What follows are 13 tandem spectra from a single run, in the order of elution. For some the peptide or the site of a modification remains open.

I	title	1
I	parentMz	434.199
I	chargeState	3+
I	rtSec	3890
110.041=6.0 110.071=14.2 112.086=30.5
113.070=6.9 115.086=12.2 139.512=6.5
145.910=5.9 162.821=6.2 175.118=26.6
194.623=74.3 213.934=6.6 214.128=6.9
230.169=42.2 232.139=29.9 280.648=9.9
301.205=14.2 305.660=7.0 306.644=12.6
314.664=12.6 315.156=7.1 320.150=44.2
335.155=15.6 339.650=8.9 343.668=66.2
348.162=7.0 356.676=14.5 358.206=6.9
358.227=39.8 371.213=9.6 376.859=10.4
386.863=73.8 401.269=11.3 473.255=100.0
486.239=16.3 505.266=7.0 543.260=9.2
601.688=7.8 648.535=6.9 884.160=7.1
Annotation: 473.26 (b3); 194.62 (y3^2); 230.17 (cleaved tag); 358.23 (b2); 112.09 (R-17 immonium); 232.14 (y2); 175.12 (y1); 486.24 (y4-17); 301.21 (b1); 280.65 (y5^2); 371.21 (y3-17); 543.26 (y5-17); 315.16 (y6-98^2); 214.13 (y2-18)
Candidates, best first:
1. (tmt)-AGDTS(ph)GDRGR - 80%
2. (tmt)-AGDT(ph)SGDRGR - 10%

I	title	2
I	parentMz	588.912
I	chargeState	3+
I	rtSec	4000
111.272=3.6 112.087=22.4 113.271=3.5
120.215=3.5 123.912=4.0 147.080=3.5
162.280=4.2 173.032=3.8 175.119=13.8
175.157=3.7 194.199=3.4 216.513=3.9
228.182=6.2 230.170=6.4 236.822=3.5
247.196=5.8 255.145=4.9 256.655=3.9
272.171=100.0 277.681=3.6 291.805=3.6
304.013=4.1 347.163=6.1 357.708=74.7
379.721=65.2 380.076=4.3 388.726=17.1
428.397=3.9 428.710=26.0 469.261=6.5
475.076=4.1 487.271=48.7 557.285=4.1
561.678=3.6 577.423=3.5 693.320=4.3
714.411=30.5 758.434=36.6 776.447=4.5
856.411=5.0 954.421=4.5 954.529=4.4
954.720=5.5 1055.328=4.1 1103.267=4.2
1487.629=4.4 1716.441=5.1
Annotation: -
Candidates, best first: no reliable match

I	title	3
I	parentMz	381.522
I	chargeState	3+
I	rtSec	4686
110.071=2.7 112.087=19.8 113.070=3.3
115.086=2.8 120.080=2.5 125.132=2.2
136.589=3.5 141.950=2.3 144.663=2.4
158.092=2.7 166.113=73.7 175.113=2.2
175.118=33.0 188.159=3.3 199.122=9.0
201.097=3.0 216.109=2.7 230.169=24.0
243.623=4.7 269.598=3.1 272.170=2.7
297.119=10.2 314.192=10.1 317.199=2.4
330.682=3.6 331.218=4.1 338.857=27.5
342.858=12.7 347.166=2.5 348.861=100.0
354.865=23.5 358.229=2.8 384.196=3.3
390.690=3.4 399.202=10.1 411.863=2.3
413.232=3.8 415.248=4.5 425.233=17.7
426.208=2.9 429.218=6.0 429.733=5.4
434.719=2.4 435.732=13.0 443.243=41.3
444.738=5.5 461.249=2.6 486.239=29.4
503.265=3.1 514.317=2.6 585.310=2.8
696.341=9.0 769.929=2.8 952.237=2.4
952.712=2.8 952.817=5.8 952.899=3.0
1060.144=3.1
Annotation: -
Candidates, best first: not identified

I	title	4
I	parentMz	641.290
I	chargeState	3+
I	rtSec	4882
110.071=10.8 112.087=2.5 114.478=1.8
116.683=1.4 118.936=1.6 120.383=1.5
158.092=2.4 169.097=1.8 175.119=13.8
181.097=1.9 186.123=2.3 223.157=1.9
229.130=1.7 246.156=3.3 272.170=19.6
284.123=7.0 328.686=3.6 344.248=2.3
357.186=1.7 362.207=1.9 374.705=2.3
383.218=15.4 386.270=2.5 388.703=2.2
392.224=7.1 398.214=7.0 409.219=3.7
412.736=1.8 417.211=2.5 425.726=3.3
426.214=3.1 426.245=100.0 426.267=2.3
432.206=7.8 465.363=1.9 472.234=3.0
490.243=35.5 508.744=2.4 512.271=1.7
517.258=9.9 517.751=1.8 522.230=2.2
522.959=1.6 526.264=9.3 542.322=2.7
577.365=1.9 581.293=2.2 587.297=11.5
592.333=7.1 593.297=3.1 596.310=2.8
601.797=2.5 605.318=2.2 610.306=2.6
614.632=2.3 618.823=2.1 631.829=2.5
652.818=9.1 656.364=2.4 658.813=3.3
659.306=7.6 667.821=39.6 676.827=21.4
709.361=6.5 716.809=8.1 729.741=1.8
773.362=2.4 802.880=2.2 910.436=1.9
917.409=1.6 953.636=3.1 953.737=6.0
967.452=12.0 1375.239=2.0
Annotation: 426.25 (y4-64); 667.82 (b12-98^2); 490.24 (y4); 175.12 (y1); 967.45 (y11-64); 110.07 (H immonium); 526.26 (b9-98^2); 716.81 (b12^2); 284.12 (int PAD); 709.36 (y7-64); 328.69 (b4-98^2); 425.73 (b6-98^2); 246.16 (y2); 472.23 (y4-18); 542.32 (b3-98); 610.31 (b11-98^2); 112.09 (R-17 immonium); 386.27 (b1); 773.36 (y7); 656.36 (b4-98); 158.09 (y1-17); 910.44 (y10-64); 229.13 (y2-17); 917.41 (y9)
Candidates, best first:
1. (tmt)-RS(ph)SNHGGGSPADPM(ox)AR - 50%
2. (tmt)-RSS(ph)NHGGGSPADPM(ox)AR - 45%

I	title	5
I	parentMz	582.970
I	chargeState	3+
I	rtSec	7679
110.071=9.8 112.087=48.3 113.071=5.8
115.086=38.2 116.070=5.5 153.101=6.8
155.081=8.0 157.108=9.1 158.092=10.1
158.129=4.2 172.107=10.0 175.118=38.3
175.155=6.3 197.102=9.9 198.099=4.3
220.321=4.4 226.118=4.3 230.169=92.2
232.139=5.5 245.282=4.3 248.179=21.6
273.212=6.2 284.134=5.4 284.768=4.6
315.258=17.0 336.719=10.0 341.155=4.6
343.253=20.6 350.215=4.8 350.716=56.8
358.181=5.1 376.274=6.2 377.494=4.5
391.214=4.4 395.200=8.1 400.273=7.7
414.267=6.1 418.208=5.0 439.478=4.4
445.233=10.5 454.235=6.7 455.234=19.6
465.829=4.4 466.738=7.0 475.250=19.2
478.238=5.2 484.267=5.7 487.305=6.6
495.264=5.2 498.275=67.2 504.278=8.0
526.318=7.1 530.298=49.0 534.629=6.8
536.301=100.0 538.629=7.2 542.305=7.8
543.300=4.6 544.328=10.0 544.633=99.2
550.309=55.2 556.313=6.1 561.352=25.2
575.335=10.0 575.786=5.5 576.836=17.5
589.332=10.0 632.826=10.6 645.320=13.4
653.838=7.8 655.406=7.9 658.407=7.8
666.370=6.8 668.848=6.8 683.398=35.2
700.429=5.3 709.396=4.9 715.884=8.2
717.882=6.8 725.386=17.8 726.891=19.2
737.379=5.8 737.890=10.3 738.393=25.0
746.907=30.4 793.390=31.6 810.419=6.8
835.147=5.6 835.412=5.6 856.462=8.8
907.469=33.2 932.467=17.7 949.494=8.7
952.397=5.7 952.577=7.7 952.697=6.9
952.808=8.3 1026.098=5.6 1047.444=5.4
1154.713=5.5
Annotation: 230.17 (cleaved tag); 350.72 (b5^2); 550.31 (p-98^3); 112.09 (R-17 immonium); 175.12 (y1); 683.40 (b5-17); 343.25 (b1); 455.23 (y5-98); 475.25 (y10-98^2); 315.26 (a1); 158.09 (y1-17); 589.33 (b10-17^2); 544.33 (b4); 157.11 (y1-18); 949.49 (y10-98); 653.84 (y14-98^2); 400.27 (b2); 526.32 (b4-18); 666.37 (b12-17^2); 487.31 (b3); 232.14 (y2); 700.43 (b5); 495.26 (int PPSGR); 358.18 (y4-98); 709.40 (b13-98^2)
Candidates, best first:
1. (tmt)-LGSGRPPSGRPGS(ph)GR - 85%
Explained intensity: 34% | Cleavages seen: 7 of 14 | Order not fixed by the main ion series: P6-S13

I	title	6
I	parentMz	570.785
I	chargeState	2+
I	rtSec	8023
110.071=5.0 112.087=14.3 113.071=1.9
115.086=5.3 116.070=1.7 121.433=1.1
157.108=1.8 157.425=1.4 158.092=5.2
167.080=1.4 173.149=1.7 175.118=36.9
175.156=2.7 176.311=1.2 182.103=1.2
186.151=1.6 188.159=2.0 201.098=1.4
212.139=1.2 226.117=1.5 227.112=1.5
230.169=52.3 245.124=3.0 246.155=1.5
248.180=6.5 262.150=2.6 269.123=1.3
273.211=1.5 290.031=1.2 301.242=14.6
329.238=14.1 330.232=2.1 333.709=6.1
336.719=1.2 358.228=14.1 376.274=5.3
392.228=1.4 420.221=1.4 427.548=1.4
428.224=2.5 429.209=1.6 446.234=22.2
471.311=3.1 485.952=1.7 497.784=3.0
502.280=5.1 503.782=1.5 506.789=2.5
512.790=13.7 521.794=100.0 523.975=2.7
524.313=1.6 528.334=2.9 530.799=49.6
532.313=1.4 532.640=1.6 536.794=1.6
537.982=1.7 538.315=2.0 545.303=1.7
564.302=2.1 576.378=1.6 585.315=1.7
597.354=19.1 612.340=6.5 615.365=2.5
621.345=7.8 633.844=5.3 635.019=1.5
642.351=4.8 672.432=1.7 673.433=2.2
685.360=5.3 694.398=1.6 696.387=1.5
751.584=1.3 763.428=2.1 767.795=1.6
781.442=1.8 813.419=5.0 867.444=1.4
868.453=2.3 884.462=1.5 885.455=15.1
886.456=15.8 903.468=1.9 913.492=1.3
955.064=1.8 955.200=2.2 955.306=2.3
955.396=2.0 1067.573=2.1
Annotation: 521.79 (p-98^2); 230.17 (cleaved tag); 175.12 (y1); 446.23 (y4); 597.35 (b4-98); 112.09 (R-17 immonium); 358.23 (b1); 685.36 (y7-98); 158.09 (y1-17); 471.31 (b2); 245.12 (y2-17); 528.33 (b3); 262.15 (y2); 428.22 (y4-18); 330.23 (a1); 157.11 (y1-18); 781.44 (b6-98); 429.21 (y4-17)
Candidates, best first:
1. (tmt)-QLGS(ph)PSSR - 90%
Explained intensity: 51% | Cleavages seen: 6 of 7 | Order not fixed by the main ion series: P5-S6

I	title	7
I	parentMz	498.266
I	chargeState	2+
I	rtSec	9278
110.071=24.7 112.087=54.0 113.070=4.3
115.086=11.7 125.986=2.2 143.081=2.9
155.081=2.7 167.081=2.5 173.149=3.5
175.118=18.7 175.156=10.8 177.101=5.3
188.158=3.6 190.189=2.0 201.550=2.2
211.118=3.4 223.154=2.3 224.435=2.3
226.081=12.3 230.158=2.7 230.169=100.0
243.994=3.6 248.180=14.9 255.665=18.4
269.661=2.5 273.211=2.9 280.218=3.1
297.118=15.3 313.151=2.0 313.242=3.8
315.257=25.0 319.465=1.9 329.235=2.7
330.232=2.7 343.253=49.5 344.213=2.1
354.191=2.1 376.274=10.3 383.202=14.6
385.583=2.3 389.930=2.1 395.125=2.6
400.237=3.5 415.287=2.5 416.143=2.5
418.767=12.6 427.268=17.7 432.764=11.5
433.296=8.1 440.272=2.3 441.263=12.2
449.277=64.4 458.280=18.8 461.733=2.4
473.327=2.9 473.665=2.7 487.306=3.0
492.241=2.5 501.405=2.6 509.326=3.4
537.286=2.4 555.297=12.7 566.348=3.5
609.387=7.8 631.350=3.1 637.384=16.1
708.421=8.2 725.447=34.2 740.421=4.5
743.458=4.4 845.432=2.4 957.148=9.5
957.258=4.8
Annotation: -
Candidates, best first: no peptide assigned

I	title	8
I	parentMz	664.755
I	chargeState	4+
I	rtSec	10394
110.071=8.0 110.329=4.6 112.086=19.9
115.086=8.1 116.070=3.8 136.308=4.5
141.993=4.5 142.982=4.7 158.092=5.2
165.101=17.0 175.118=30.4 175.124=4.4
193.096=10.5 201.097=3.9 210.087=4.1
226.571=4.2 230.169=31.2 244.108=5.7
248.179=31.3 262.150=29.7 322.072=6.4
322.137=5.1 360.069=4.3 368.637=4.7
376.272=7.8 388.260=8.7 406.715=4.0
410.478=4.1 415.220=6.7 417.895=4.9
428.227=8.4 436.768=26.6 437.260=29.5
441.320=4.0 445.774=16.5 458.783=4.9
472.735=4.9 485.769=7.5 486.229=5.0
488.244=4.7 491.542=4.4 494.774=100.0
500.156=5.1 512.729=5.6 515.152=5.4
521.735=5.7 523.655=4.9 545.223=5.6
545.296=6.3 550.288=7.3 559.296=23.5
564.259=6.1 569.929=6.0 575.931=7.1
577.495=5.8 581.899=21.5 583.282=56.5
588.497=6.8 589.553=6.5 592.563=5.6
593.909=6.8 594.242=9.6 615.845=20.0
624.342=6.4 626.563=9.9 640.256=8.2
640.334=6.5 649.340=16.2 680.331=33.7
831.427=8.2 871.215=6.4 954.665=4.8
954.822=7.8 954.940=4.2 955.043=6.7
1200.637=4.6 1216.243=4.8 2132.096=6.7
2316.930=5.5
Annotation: -
Candidates, best first: unidentified

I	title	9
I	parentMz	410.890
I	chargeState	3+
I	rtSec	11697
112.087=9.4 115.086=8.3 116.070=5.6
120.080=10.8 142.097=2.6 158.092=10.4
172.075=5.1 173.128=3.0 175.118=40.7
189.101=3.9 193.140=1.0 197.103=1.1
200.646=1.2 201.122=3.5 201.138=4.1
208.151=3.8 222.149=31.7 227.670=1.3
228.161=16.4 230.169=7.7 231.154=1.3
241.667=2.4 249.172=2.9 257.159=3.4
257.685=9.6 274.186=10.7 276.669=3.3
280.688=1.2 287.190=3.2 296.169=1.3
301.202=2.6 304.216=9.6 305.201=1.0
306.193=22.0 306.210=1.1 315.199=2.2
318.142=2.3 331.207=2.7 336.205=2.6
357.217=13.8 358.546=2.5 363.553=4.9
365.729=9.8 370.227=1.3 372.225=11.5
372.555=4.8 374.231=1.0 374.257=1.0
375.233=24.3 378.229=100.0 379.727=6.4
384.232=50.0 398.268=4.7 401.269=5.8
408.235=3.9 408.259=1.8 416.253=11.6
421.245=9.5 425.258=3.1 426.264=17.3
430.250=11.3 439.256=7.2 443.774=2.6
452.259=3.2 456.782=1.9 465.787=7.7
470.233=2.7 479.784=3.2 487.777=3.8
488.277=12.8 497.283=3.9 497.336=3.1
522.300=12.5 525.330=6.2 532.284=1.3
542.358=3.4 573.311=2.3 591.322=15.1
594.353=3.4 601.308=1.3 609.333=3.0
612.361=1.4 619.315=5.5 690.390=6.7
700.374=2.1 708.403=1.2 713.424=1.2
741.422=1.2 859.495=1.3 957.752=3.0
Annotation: 378.23 (p-98^3); 175.12 (y1); 222.15 (b2^2); 375.23 (y3); 306.19 (b4-98^2); 426.26 (b2-17); 591.32 (y5-98); 522.30 (y4); 430.25 (b6-98^2); 120.08 (F immonium); 274.19 (y2); 158.09 (y1-17); 112.09 (R-17 immonium); 230.17 (cleaved tag); 690.39 (y6-98); 379.73 (b5-98^2); 525.33 (b3-17); 201.12 (int TV); 542.36 (b3); 257.16 (y2-17); 287.19 (b1); 479.78 (b7-98^2); 173.13 (int TV-28); 470.23 (b6-18^2); 859.50 (b6-98)
Candidates, best first:
1. (tmt)-GRVS(ph)FTVR - 90%
Explained intensity: 54% | Cleavages seen: 7 of 7 | Order not fixed by the main ion series: none

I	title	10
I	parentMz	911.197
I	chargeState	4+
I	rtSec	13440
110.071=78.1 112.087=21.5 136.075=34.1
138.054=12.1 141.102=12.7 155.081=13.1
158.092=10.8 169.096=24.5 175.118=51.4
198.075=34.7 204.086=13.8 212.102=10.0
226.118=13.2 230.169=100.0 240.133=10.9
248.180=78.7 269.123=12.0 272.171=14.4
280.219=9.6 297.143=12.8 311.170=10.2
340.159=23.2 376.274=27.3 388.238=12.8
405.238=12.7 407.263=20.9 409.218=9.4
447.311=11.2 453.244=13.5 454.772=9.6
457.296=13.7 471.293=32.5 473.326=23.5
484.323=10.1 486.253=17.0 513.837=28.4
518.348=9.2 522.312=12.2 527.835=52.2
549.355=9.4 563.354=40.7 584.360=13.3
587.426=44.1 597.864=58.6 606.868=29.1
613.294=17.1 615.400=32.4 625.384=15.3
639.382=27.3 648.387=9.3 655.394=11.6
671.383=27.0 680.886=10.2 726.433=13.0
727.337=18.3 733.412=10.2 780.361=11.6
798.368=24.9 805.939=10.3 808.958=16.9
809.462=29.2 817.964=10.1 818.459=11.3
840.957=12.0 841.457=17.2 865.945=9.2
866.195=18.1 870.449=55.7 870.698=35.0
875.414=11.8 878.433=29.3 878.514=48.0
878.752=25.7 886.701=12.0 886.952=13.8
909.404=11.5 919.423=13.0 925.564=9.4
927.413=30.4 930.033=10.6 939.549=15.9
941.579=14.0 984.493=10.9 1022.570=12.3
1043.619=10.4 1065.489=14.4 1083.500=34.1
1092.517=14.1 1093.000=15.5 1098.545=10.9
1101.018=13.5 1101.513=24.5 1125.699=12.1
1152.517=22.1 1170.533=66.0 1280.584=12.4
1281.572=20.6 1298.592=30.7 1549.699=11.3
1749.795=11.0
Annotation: -
Candidates, best first: none found

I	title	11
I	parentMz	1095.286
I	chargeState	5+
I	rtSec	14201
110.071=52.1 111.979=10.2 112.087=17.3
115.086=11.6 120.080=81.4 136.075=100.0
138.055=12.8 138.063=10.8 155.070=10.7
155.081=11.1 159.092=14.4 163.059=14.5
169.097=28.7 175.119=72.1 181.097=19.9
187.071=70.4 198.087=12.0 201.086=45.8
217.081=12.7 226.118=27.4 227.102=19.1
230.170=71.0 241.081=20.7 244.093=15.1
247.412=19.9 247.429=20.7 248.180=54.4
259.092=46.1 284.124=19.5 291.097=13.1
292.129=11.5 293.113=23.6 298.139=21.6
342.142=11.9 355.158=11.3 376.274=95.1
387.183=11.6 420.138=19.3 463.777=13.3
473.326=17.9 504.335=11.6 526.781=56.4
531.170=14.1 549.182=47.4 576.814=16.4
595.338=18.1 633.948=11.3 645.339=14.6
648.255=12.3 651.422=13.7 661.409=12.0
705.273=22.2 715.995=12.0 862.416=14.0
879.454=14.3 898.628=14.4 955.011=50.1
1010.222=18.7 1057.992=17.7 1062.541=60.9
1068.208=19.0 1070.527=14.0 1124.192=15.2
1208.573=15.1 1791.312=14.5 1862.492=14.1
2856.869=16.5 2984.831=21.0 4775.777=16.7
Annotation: -
Candidates, best first: not identified

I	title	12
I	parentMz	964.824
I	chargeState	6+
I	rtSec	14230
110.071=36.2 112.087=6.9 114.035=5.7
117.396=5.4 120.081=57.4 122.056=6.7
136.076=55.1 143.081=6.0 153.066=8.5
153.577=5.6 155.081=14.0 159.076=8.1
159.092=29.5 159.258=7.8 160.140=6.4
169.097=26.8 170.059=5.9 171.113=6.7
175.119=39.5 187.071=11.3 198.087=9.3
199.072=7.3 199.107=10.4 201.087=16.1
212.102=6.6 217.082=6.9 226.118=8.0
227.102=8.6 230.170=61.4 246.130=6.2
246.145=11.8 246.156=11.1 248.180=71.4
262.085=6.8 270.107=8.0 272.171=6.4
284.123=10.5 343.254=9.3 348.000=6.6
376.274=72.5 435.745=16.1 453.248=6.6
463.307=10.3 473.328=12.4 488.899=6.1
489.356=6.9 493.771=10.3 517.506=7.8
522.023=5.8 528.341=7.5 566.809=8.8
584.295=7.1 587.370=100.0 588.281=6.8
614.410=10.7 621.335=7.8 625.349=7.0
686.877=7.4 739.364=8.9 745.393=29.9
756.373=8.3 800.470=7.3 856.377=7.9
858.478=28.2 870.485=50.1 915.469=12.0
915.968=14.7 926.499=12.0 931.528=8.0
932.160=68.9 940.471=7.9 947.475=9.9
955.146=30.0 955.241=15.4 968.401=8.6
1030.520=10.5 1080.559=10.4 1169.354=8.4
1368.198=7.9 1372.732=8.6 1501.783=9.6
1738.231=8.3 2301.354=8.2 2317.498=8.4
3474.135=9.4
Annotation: -
Candidates, best first: not identified

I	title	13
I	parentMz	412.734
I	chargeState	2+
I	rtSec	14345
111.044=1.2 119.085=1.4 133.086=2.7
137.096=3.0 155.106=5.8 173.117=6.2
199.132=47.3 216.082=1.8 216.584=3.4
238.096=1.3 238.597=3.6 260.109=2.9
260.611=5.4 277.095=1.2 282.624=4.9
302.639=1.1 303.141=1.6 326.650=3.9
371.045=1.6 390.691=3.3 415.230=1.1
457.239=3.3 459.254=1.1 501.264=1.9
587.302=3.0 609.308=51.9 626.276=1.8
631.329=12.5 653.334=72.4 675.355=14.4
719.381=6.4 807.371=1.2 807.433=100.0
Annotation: -
Candidates, best first: no confident match

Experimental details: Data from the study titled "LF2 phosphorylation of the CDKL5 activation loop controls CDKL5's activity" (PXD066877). The biological material was derived from Chlamydomonas reinhardtii. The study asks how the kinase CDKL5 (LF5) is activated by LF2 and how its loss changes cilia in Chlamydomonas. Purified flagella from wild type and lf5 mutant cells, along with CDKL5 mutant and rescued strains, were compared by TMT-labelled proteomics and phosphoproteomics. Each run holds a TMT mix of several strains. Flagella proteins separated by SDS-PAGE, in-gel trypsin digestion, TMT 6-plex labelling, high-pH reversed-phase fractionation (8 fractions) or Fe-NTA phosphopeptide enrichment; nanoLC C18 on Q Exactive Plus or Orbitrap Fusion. The digesting enzyme was trypsin. Fragmentation type: HCD.